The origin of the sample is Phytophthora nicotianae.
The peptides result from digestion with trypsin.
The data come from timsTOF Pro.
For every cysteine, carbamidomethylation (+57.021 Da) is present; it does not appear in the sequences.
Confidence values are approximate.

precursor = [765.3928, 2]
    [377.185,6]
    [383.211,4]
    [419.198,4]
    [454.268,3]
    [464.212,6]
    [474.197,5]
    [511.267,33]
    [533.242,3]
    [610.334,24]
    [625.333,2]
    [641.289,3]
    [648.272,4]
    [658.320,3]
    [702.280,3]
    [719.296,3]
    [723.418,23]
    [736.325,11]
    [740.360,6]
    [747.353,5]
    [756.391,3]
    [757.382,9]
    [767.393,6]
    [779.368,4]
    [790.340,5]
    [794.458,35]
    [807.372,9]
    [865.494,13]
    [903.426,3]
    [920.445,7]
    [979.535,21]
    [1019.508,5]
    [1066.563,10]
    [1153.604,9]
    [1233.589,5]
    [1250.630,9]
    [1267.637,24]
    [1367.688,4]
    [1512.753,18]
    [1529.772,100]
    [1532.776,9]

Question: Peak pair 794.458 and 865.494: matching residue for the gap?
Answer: They sit 71.036 apart, and that matches alanine (A) (residue mass 71.037).

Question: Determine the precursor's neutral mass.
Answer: With 1.00728 as the proton mass, (m/z − 1.00728) × 2 = 1528.771 Da.

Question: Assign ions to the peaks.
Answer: 377.185: b3, 383.211: y4, 464.212: b4, 511.267: y6, 533.242: b5-H2O, 610.334: y7, 648.272: b6-NH3, 719.296: b7-NH3, 723.418: y8, 736.325: b7, 756.391: precursor-H2O²⁺, 779.368: a8, 790.340: b8-NH3, 794.458: y9, 807.372: b8, 865.494: y10, 903.426: b9-NH3, 920.445: b9, 979.535: y11, 1019.508: b10, 1066.563: y12, 1153.604: y13, 1250.630: y14-NH3, 1267.637: y14, 1529.772: precursor

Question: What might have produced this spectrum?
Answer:
  YVNSSNAALVGAGVAH (99%)